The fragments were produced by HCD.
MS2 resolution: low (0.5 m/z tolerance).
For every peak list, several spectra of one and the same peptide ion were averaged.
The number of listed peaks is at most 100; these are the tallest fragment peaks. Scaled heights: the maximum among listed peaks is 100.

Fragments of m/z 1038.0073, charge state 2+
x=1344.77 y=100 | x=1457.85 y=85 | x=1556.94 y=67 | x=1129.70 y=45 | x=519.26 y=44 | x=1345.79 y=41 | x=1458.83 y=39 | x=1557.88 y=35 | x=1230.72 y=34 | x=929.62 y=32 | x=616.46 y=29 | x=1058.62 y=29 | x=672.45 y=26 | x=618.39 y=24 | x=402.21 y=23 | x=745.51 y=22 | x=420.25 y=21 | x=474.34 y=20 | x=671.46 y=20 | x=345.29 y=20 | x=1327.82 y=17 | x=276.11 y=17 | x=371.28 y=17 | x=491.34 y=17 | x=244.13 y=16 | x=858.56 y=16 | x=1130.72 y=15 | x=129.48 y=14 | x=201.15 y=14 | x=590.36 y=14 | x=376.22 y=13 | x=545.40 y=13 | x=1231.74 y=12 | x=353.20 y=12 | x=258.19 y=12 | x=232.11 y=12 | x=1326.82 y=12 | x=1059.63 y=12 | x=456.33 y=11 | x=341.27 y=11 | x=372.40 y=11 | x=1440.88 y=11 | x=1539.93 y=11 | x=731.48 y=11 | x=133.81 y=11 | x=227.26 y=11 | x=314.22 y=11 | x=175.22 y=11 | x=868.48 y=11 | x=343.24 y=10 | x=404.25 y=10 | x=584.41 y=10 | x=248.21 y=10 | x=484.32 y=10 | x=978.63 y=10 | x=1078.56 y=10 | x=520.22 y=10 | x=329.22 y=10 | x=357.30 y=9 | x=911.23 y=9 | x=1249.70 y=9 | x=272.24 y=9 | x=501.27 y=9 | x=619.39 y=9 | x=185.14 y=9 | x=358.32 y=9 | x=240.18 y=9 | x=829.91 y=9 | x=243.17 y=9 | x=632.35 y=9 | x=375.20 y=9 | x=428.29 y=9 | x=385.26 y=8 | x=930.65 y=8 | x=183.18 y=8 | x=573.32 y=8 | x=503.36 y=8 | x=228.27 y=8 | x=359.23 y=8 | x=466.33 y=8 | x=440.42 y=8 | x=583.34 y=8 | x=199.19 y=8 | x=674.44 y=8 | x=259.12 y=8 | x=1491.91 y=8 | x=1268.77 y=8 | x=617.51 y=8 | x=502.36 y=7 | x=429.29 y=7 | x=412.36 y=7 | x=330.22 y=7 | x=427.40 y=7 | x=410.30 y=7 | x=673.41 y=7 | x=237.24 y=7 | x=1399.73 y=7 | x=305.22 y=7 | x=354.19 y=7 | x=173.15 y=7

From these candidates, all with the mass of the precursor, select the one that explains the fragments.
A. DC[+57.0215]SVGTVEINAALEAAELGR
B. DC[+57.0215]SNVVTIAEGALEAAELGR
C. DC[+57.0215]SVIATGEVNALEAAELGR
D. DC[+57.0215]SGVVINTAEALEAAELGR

D

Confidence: 0.99
Assigned peaks: y1 +R 175.22 | y2 +G 232.11 | y3 +L 345.29 | y4 +E 474.34 | y5 +A 545.40 | y6 +A 616.46 | y7 +E 745.51 | y8 +L 858.56 | y9 +A 929.62 | y10 +E 1058.62 | y11 +A 1129.70 | y12 +T 1230.72 | y13 +N 1344.77 | y14 +I 1457.85 | y15 +V 1556.94 | b2 +DC[+57.0215] 276.11 | b4 +SG 420.25 | b5 +V 519.26 | b6 +V 618.39 | b7 +I 731.48 | y4-H2O 456.33 | y15-NH3 1539.93 | b2-H2O 258.19 | b4-H2O 402.21 | b5-H2O 501.27 | a2 248.21 | a5 491.34 | a6 590.36 | b5 isotope 520.22 | y6 isotope 617.51 | b6 isotope 619.39 | y9 isotope 930.65 | y10 isotope 1059.63 | y11 isotope 1130.72 | y12 isotope 1231.74 | y13 isotope 1345.79 | y14 isotope 1458.83 | y15 isotope 1557.88